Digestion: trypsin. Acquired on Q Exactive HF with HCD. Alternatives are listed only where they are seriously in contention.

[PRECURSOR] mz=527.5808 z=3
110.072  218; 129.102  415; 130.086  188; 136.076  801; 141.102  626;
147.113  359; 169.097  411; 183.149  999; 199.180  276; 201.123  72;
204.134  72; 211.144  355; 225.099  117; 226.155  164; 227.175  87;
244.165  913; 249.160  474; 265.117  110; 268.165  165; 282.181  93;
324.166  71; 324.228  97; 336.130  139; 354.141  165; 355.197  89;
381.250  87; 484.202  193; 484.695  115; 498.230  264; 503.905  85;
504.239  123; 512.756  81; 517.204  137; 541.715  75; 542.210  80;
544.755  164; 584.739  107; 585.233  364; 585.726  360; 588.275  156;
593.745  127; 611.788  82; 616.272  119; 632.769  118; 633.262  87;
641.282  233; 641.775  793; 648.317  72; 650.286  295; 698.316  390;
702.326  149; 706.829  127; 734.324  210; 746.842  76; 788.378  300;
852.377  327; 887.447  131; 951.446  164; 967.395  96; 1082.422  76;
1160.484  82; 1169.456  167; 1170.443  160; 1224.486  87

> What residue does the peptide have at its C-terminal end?
K (lysine).

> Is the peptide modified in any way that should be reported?
Yes. Modification(s): oxidation on M8.

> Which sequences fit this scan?
IYESHVGM[Oxidation]SSTEPK
Reliability: 0.99

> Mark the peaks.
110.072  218 [H immonium]; 129.102  415 [y1-H2O]; 130.086  188 [y1-NH3]; 136.076  801 [Y immonium]; 141.102  626 [none];
147.113  359 [y1]; 169.097  411 [none]; 183.149  999 [none]; 199.180  276 [none]; 201.123  72 [none];
204.134  72 [none]; 211.144  355 [none]; 225.099  117 [none]; 226.155  164 [y2-H2O]; 227.175  87 [none];
244.165  913 [y2]; 249.160  474 [a2]; 265.117  110 [none]; 268.165  165 [none]; 282.181  93 [none];
324.166  71 [internal-SHV]; 324.228  97 [none]; 336.130  139 [internal-ESH-H2O]; 354.141  165 [internal-ESH]; 355.197  89 [y3-H2O];
381.250  87 [none]; 484.202  193 [none]; 484.695  115 [none]; 498.230  264 [none]; 503.905  85 [none];
504.239  123 [none]; 512.756  81 [y10-CH4SO 2+]; 517.204  137 [internal-YESH]; 541.715  75 [none]; 542.210  80 [none];
544.755  164 [y10 2+]; 584.739  107 [none]; 585.233  364 [none]; 585.726  360 [none]; 588.275  156 [y11 2+];
593.745  127 [none]; 611.788  82 [none]; 616.272  119 [none]; 632.769  118 [none]; 633.262  87 [none];
641.282  233 [none]; 641.775  793 [none]; 648.317  72 [y6]; 650.286  295 [none]; 698.316  390 [none];
702.326  149 [y13-CH4SO 2+]; 706.829  127 [none]; 734.324  210 [y13 2+]; 746.842  76 [none]; 788.378  300 [y8-CH4SO];
852.377  327 [y8]; 887.447  131 [y9-CH4SO]; 951.446  164 [y9]; 967.395  96 [none]; 1082.422  76 [none];
1160.484  82 [none]; 1169.456  167 [none]; 1170.443  160 [none]; 1224.486  87 [none]